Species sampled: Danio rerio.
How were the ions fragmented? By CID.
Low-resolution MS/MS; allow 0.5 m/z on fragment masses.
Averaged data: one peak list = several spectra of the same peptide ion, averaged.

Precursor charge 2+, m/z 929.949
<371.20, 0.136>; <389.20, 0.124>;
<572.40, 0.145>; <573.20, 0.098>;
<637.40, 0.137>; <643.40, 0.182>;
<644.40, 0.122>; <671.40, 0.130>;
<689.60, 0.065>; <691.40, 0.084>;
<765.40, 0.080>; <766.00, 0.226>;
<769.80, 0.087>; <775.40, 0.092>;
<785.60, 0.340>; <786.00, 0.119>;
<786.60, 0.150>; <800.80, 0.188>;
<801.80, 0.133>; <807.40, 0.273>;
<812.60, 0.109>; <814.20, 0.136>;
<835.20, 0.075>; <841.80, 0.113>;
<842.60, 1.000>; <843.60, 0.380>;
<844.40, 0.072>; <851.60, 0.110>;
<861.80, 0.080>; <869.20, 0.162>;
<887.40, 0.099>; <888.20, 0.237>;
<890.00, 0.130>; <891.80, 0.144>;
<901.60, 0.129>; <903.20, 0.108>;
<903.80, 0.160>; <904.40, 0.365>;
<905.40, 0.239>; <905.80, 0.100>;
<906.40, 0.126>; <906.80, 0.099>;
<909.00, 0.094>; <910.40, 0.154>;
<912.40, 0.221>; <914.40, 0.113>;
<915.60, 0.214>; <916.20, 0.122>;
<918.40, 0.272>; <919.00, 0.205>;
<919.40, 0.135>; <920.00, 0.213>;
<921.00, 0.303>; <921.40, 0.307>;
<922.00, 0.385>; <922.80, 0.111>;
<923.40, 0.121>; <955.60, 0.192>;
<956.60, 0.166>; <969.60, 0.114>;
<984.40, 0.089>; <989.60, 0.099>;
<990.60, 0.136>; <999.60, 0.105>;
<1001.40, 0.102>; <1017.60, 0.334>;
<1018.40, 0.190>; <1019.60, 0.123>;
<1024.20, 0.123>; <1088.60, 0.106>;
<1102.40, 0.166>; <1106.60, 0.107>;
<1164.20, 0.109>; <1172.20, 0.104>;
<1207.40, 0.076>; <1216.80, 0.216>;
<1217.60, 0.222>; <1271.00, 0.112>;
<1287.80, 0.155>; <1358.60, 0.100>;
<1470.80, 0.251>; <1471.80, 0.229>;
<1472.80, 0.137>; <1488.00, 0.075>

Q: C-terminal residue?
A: Lysine, K.

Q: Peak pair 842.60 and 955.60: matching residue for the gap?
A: With a residue mass of 113.08, leucine or isoleucine (L/I) matches the gap of 113.00.

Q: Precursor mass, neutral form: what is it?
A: 1857.883 Da, obtained as 2 × (m/z − 1.00728).

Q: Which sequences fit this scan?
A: Q[-17.0265]FANQANM[+15.9949]IGPWIQNK
Confidence in the match: 99%

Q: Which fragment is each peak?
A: y3 (389.20); b5 (572.40); b6 (643.40); y6 (785.60); y7 (842.60); y7 isotope (843.60); b8 (904.40); b8 isotope (905.40); precursor-18^2 (921.40); y8 (955.60); a9 (989.60); b9-18 (999.60); b9 (1017.60); b9 isotope (1018.40); y10 (1216.80); y11 (1287.80); b13 (1470.80); b13 isotope (1471.80)

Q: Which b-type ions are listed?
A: b5, b6, b8, b9 and b13.

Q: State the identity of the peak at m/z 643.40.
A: The ion b6 accounts for m/z 643.40: the first 6 residues (QFANQA), charge 1+.

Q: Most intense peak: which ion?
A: The ion y7 gives the peak at m/z 842.60; it corresponds to the last 7 residues (GPWIQNK), charge 1+.